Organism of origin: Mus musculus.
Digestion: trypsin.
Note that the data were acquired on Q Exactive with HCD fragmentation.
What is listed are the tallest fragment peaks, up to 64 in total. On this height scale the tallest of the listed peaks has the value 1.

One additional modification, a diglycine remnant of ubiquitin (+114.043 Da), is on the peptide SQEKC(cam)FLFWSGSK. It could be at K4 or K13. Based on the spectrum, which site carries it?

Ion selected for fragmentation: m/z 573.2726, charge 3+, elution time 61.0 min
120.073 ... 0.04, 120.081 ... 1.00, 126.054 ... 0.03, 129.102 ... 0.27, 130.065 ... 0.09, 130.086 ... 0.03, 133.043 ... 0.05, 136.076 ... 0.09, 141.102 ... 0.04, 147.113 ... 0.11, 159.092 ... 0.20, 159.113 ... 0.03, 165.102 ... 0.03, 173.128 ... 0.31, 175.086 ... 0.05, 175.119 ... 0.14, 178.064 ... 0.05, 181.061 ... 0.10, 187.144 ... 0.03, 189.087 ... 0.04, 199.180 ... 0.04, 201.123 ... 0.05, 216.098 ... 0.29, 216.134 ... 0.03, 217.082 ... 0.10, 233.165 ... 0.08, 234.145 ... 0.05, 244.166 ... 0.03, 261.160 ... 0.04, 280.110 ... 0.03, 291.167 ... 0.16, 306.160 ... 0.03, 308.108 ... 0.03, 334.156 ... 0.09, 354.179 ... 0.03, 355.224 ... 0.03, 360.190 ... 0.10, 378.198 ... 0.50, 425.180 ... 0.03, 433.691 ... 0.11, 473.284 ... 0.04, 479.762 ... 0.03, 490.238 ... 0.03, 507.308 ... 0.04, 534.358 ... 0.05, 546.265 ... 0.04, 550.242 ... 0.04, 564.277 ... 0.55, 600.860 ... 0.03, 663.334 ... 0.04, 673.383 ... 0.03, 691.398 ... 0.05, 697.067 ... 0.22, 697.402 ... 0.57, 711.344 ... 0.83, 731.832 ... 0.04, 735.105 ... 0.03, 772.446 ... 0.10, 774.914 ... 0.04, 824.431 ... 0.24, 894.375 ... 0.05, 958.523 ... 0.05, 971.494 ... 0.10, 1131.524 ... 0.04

The modified site is K4, giving SQEK(gg)C(cam)FLFWSGSK. The evidence from y4 at 378.198, y5 at 564.277 and y6 at 711.344 fits K4 and not K13.

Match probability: 0.99
Annotation: {"120.081": "immonium F", "129.102": "y1-H2O", "130.086": "y1-NH3", "133.043": "immonium C(cam)", "147.113": "y1", "159.092": "immonium W", "216.098": "b2", "216.134": "y2-H2O", "233.165": "internal-FL-CO", "234.145": "y2", "261.160": "internal-FL", "280.110": "internal-C(cam)F-CO", "291.167": "y3", "306.160": "internal-FW-CO", "308.108": "internal-C(cam)F", "334.156": "internal-FW", "360.190": "y4-H2O", "378.198": "y4", "546.265": "y5-H2O", "550.242": "internal-K(gg)C(cam)F", "564.277": "y5", "711.344": "y6", "824.431": "y7", "894.375": "b6", "971.494": "y8", "1131.524": "y9"}